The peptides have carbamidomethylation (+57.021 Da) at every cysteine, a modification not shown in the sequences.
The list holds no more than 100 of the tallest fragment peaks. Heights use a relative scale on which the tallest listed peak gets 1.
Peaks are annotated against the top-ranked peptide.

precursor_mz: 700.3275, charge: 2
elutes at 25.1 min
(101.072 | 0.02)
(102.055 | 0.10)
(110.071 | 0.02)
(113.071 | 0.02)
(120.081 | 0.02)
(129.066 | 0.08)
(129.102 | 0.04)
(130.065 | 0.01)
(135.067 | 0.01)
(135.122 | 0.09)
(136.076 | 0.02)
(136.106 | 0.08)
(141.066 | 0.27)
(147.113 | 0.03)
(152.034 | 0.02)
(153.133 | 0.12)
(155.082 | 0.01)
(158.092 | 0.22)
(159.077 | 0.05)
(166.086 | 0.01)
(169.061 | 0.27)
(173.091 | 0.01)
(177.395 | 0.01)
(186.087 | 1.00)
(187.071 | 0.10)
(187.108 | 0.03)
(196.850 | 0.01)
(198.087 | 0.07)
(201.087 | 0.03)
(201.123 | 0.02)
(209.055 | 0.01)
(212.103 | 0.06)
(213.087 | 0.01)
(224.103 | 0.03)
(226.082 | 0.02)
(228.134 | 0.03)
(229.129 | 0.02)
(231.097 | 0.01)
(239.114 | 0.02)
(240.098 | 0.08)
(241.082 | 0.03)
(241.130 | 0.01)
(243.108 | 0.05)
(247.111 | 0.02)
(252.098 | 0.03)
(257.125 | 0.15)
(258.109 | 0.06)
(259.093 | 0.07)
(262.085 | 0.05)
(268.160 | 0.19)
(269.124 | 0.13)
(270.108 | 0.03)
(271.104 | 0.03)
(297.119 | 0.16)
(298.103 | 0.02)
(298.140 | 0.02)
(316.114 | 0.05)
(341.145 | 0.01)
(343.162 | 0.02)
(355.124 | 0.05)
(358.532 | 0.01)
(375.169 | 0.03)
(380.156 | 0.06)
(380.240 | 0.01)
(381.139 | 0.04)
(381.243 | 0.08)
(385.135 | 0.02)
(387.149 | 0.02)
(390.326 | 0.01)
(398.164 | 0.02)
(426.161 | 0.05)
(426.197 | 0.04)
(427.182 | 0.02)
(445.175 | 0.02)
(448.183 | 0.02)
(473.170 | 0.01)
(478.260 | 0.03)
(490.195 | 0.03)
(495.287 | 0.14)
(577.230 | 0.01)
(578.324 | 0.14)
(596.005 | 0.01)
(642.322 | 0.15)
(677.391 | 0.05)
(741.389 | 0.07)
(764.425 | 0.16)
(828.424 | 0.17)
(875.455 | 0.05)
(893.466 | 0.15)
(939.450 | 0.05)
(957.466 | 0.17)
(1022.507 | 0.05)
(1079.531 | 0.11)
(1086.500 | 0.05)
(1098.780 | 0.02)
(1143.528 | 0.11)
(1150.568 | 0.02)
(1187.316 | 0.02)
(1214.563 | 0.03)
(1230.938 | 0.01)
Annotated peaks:
| m/z | ion |
|---|---|
| 153.133 | y1 |
| 268.160 | y2 |
| 381.243 | y3 |
| 495.287 | y4 |
| 642.322 | y5 |
| 741.389 | y6 |
| 828.424 | y7 |
| 957.466 | y8 |
| 1086.500 | y9 |
| 1143.528 | y10 |
| 1214.563 | y11 |
| 186.087 | b2 |
| 257.125 | b3 |
| 135.122 | y1-18 |
| 136.106 | y1-17 |
| 478.260 | y4-17 |
| 578.324 | y5-64 |
| 677.391 | y6-64 |
| 764.425 | y7-64 |
| 893.466 | y8-64 |
| 939.450 | y8-18 |
| 1022.507 | y9-64 |
| 1079.531 | y10-64 |
| 1150.568 | y11-64 |
| 169.061 | b2-17 |
| 239.114 | b3-18 |
| 240.098 | b3-17 |
| 297.119 | b4-17 |
| 426.161 | b5-17 |
| 158.092 | a2 |
| 229.129 | a3 |
| 101.072 | int AG-28 |
| 129.066 | int AG |
| 159.077 | int GE-28 |
| 187.071 | int GE |
| 187.108 | int SV |
| 228.134 | int NL |
| 231.097 | int EE-28 |
| 241.082 | int EE-18 |
| 243.108 | int NAG |
| 247.111 | int VM(ox) |
| 258.109 | int AGE |
| 259.093 | int EE |
| 262.085 | int M(ox)N |
| 298.103 | int GEE-18 |
| 316.114 | int GEE |
| 343.162 | int NLD |
| 375.169 | int M(ox)NL |
| 387.149 | int AGEE |
| 448.183 | int SVM(ox)N |
| 490.195 | int M(ox)NLD |
| 102.055 | E immonium |
Potential peptides: {"ANAGEESVM(ox)NLDK(+6)": "99%"}
Elemental formula: C49[13C]6H92N16O24S | Theoretical neutral mass: 1398.6392 Da | Precursor mass error: +0.9 ppm | Matched intensity: 77% | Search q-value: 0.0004 | From protein: Succinate dehydrogenase [ubiquinone] flavoprotein subunit, mitochondrial (Sdha, Q8K2B3)

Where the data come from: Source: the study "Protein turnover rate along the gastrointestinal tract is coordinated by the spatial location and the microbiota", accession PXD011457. Biological source: Mus musculus. Conditions of this sample: treatment: germ-free. Digestion protease: trypsin. Peptide fragmentation: HCD.